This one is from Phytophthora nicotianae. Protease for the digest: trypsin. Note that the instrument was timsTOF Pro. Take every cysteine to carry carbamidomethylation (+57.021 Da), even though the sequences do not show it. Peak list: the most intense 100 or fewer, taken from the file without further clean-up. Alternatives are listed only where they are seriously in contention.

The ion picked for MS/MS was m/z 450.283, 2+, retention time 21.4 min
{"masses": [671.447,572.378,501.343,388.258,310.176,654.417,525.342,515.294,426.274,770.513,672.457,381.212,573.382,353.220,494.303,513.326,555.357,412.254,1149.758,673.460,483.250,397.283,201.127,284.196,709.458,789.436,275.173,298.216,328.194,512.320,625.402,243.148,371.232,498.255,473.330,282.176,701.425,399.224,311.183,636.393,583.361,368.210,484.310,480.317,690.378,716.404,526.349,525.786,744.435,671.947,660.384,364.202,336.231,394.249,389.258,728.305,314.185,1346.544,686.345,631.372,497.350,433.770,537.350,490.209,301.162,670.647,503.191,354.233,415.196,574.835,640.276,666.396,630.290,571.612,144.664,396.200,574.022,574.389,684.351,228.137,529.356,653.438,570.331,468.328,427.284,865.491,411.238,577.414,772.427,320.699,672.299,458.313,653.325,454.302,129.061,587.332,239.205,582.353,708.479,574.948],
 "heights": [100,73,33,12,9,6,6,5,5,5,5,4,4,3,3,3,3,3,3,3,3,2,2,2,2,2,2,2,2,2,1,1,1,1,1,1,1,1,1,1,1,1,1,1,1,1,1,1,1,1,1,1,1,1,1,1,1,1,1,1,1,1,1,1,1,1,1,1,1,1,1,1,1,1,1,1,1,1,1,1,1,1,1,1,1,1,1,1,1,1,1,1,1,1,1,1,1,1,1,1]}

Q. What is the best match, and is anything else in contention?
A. EVVALLQK
Certainty: secure

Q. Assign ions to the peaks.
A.
| m/z | ion |
|---|---|
| 275.17 | y2 |
| 388.26 | y3 |
| 501.34 | y4 |
| 572.38 | y5 |
| 671.45 | y6 |
| 336.23 | y6^2 |
| 770.51 | y7 |
| 328.19 | b3 |
| 399.22 | b4 |
| 625.40 | b6 |
| 371.23 | y3-NH3 |
| 484.31 | y4-NH3 |
| 555.36 | y5-NH3 |
| 654.42 | y6-NH3 |
| 310.18 | b3-H2O |
| 381.21 | b4-H2O |
| 494.30 | b5-H2O |
| 201.13 | a2 |
| 284.20 | internal VAL |
| 298.22 | internal ALL |
| 397.28 | internal VALL |
| 426.27 | internal ALLQ |
| 389.26 | y3 iso1 |
| 573.38 | y5 iso1 |
| 574.39 | y5 iso2 |